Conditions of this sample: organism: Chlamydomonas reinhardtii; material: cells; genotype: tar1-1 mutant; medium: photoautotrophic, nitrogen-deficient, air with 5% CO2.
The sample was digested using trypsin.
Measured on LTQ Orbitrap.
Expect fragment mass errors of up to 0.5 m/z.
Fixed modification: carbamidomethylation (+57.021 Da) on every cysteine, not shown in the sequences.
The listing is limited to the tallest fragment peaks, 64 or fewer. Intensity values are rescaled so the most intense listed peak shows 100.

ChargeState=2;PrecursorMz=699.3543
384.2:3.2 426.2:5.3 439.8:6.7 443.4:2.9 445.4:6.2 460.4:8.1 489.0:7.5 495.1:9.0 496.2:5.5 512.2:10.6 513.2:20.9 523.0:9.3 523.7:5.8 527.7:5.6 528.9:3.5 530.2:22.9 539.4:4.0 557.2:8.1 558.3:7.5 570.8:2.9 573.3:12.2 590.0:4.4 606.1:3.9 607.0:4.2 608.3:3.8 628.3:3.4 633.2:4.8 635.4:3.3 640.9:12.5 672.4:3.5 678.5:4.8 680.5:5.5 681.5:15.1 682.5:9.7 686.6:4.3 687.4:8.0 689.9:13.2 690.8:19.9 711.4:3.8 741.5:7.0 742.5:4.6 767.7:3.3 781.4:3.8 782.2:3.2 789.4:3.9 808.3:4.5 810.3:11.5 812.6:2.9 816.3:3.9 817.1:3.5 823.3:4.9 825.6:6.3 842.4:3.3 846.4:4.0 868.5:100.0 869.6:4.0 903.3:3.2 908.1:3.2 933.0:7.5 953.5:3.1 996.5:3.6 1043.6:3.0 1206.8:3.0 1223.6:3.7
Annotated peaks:
868.5,y8+
530.2,b5+
513.2,b5-NH3+
573.3,y5+
512.2,b5-H2O+
460.4,y4+
825.6,b8+
808.3,b8-NH3+
869.6,y8+ iso1
1223.6,b12+
996.5,y9+
672.4,y6+
384.2,b4-H2O+
Match: DDNGQPVVLDAVR
Confidence: 0.99
Calculated monoisotopic mass: 1396.6947 Da | Mass error: -0.4 ppm | Bond coverage: 6 of 12 | Order taken from the database: D1-G4, P6-V7, D10-V12